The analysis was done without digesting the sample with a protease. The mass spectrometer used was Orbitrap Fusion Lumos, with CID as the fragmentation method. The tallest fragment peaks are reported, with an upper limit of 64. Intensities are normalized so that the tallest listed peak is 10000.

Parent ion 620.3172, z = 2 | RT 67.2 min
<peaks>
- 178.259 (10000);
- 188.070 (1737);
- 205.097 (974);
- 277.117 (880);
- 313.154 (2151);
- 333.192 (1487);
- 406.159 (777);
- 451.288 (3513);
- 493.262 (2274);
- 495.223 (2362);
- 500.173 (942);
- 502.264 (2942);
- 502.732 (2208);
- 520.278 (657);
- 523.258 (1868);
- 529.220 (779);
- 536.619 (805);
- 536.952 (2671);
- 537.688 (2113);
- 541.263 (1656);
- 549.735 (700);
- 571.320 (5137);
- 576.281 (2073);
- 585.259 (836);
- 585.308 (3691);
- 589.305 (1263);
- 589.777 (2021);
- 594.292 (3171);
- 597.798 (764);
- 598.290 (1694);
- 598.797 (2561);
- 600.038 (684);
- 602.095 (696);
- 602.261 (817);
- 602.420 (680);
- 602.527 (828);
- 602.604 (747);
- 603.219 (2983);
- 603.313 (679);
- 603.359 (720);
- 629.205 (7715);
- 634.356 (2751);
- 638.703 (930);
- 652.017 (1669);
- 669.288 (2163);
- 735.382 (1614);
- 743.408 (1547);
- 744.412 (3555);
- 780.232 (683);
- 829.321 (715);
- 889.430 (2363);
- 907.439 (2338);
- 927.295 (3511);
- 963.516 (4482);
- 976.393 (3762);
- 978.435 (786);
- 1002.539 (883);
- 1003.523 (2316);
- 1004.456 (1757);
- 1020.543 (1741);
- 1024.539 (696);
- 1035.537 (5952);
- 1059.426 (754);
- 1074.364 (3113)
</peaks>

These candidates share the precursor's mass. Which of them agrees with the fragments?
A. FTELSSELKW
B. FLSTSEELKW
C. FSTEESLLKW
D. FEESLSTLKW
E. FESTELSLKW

D fits best. Count of matched b and y ions: 4 for A, 4 for B, 4 for C, 8 for D and 6 for E.

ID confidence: very high, 99%
Annotation: 205.097 [y1] | 277.117 [b2] | 333.192 [y2] | 406.159 [b3] | 634.356 [y5] | 889.430 [b8-H2O] | 907.439 [b8] | 963.516 [y8] | 1035.537 [b9]